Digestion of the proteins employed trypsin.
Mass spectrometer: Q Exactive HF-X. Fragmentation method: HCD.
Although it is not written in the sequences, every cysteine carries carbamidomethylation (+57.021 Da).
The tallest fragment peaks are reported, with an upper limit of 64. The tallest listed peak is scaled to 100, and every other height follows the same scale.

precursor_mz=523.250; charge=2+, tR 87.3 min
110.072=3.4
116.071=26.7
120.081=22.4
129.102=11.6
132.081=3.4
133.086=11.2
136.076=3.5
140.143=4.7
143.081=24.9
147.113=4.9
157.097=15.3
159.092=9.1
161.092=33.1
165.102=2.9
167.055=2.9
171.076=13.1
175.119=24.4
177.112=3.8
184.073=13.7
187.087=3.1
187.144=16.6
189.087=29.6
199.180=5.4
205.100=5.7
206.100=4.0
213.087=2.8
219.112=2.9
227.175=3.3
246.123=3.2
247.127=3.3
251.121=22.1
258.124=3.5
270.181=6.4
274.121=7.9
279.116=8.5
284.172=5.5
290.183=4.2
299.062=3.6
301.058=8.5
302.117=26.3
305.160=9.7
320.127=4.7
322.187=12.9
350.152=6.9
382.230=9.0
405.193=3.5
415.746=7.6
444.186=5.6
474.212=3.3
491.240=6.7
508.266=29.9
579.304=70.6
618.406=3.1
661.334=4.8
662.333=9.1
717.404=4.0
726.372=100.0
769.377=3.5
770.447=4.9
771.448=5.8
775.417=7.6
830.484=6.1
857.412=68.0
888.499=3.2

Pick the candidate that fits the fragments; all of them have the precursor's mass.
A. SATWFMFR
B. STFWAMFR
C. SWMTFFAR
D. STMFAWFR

(D)
How many b and y ions match? 2 for A, 4 for B, 2 for C and 8 for D.

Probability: 99%
Marked peaks: 175.119: y1 | 322.187: y2 | 508.266: y3 | 579.304: y4 | 726.372: y5 | 857.412: y6 | 189.087: b2 | 320.127: b3 | 305.160: y2-NH3 | 491.240: y3-NH3 | 171.076: b2-H2O | 302.117: b3-H2O | 161.092: a2 | 219.112: int. FA | 251.121: int. MF-CO | 258.124: int. AW | 279.116: int. MF | 350.152: int. MFA | 405.193: int. FAW | 120.081: imm(F) | 159.092: imm(W)